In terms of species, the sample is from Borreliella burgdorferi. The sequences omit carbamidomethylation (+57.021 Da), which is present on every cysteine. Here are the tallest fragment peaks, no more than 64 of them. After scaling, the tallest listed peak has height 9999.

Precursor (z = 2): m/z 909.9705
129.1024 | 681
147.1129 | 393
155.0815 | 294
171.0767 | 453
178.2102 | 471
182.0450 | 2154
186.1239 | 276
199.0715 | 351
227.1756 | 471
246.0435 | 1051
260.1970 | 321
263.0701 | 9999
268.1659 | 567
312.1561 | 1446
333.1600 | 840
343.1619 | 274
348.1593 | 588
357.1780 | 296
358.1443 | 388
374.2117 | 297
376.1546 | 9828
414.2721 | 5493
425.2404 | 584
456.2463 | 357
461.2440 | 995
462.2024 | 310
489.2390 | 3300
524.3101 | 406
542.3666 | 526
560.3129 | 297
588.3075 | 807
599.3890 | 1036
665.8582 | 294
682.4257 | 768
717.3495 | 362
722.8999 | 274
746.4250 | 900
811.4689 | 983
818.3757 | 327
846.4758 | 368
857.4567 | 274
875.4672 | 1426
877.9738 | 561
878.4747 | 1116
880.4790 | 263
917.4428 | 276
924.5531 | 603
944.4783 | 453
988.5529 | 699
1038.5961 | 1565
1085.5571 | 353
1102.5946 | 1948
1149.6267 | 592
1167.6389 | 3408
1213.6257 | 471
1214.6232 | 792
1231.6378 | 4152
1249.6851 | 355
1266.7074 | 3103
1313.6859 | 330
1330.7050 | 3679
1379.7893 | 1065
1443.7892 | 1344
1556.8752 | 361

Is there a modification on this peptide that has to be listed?
Yes. The peptide carries the following: oxidation on M2 and oxidation on M10.

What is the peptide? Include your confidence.
1) DM[Oxidation]LLVENIEM[Oxidation]GKPGLK [99%]

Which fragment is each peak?
147.1129 y1; 260.1970 y2; 414.2721 y4; 542.3666 y5; 599.3890 y6; 746.4250 y7; 875.4672 y8; 988.5529 y9; 1102.5946 y10; 1231.6378 y11; 1330.7050 y12; 665.8582 y12^2; 1443.7892 y13; 1556.8752 y14; 263.0701 b2; 376.1546 b3; 489.2390 b4; 588.3075 b5; 717.3495 b6; 944.4783 b8; 129.1024 y1-H2O; 682.4257 y7-CH4SO; 811.4689 y8-CH4SO; 857.4567 y8-H2O; 924.5531 y9-CH4SO; 1038.5961 y10-CH4SO; 1167.6389 y11-CH4SO; 1213.6257 y11-H2O; 1266.7074 y12-CH4SO; 1313.6859 y12-NH3; 1379.7893 y13-CH4SO; 199.0715 b2-CH4SO; 312.1561 b3-CH4SO; 358.1443 b3-H2O; 425.2404 b4-CH4SO; 524.3101 b5-CH4SO; 880.4790 b8-CH4SO; 348.1593 a3; 461.2440 a4; 560.3129 a5; 877.9738 precursor-CH4SO^2; 155.0815 internal-PG; 186.1239 internal-GK; 227.1756 internal-LL; 268.1659 internal-PGL; 333.1600 internal-M[Oxidation]GK; 343.1619 internal-VEN; 357.1780 internal-ENI; 374.2117 internal-M[Oxidation]LL; 456.2463 internal-LVEN; 462.2024 internal-EM[Oxidation]GK; 878.4747 precursor-CH4SO^2 13C

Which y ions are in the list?
y1, y2, y4, y5, y6, y7, y8, y9, y10, y11, y12, y13 and y14.

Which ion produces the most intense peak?
Peak m/z 263.0701 -> b2: the first 2 residues (DM), charge 1+.

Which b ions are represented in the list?
b2, b3, b4, b5, b6 and b8.